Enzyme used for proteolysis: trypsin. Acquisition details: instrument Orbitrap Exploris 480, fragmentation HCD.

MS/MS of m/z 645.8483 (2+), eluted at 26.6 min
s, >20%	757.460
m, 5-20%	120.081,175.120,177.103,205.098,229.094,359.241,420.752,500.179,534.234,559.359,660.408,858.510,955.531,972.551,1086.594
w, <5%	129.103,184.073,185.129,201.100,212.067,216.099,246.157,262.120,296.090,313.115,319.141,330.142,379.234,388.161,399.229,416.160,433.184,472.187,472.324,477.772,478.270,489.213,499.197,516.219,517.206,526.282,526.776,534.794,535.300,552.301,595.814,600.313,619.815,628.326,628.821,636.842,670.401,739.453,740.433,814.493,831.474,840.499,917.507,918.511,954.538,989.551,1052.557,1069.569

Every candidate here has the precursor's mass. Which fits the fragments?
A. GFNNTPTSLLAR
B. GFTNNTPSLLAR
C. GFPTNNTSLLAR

The answer is A. Match counts for b and y ions: 15 for A, 10 for B and 9 for C.

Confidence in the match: 0.99
Peaks accounted for:
ion	m/z
imm(F)	120.081
y(1)	175.120
a(2)	177.103
int. LA	185.129
int. NN-CO	201.100
b(2)	205.098
int. NT	216.099
int. NN	229.094
y(2)	246.157
int. FN	262.120
b(3)	319.141
int. NNT	330.142
y(3)	359.241
y(7)²⁺	379.234
int. PTSL	399.229
b(4)-NH3	416.160
y(8)-H2O²⁺	420.752
b(4)	433.184
y(4)	472.324
y(9)-H2O²⁺	477.772
y(9)-NH3²⁺	478.270
b(5)-H2O	516.219
b(5)-NH3	517.206
b(5)	534.234
y(10)-H2O²⁺	534.794
y(10)-H2O²⁺+i	535.300
y(5)	559.359
p-H2O²⁺	636.842
y(6)	660.408
y(7)-H2O	739.453
y(7)-NH3	740.433
y(7)	757.460
y(8)-H2O	840.499
y(8)	858.510
y(9)-H2O	954.538
y(9)-NH3	955.531
y(9)	972.551
y(10)-NH3	1069.569
y(10)	1086.594